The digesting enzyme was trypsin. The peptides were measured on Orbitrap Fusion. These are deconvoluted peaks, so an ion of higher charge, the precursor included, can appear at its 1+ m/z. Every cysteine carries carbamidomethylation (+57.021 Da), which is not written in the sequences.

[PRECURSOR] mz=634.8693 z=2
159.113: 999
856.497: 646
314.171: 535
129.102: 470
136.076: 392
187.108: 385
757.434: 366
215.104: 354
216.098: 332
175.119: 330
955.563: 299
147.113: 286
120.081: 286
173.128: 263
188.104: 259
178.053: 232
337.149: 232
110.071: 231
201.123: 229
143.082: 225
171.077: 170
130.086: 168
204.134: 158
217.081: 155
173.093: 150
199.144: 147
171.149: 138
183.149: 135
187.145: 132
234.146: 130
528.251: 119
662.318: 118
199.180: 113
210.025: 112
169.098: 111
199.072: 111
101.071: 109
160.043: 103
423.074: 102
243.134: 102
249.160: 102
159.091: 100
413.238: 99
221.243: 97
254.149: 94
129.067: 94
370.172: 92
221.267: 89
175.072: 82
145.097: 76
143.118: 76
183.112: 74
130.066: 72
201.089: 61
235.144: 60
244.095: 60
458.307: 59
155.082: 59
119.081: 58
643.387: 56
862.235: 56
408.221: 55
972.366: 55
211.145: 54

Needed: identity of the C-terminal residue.
R (arginine).

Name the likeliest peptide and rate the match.
VDVVVNNAGILR (99%)

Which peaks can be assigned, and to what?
{"y(1)": 175.119, "a(2)": 187.108, "b(2)": 215.104, "b(3)": 314.171, "b(4)": 413.238, "y(4)": 458.307, "y(6)": 643.387, "y(7)": 757.434, "y(8)": 856.497, "y(9)": 955.563}

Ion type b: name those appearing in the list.
b2, b3 and b4.

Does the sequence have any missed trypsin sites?
No.